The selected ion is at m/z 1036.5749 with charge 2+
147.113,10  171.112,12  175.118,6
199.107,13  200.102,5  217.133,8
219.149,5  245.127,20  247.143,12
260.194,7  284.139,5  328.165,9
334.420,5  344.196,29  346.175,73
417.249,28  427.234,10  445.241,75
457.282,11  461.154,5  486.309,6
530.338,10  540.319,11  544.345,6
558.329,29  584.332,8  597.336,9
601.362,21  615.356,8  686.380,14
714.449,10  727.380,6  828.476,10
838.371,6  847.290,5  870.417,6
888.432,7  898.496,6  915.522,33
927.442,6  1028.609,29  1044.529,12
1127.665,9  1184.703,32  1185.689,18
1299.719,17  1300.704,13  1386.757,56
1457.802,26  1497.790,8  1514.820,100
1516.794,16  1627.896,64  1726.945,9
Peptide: TPFVIGASDGVLSNLGVNAIK (confidence 0.99)
PTMs: none | Chemical formula: C93H154N24O29 | Bond coverage: 17 of 20 | Protein match: Gluconate kinase (BATR1942_18015, A0ABN3ZFA5) | Organism: Bacillus atrophaeus
Annotation: y16+ = 1514.82; b4+ = 445.24; b3+ = 346.18; b17+ = 1627.90; y14+ = 1386.76; y9+ = 915.52; y12+ = 1184.70; internal PFV = 344.20; y10+ = 1028.61; b5+ = 558.33; a4+ = 417.25; y15+ = 1457.80; y6+ = 601.36; internal PF = 245.13; y13+ = 1299.72; b7+ = 686.38; b2+ = 199.11; b11+ = 1044.53; a2+ = 171.11; internal FV = 247.14; internal PFVI = 457.28; b5-H2O+ = 540.32; y1+ = 147.11; b4-H2O+ = 427.23; y7+ = 714.45; y11+ = 1127.67; b6-H2O+ = 597.34; b3-H2O+ = 328.17; y18+ = 1726.95; internal PF-CO = 217.13; b6+ = 615.36; y6-NH3+ = 584.33; y16-NH3+ = 1497.79; y2+ = 260.19; b9+ = 888.43; y9-NH3+ = 898.50; b10-H2O+ = 927.44; y5+ = 544.35; internal FV-CO = 219.15

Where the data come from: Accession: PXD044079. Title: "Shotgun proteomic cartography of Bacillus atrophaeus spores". The sample was taken from Bacillus atrophaeus ATCC 9372. Digestion of the proteins employed trypsin. Spectra from Q Exactive HF.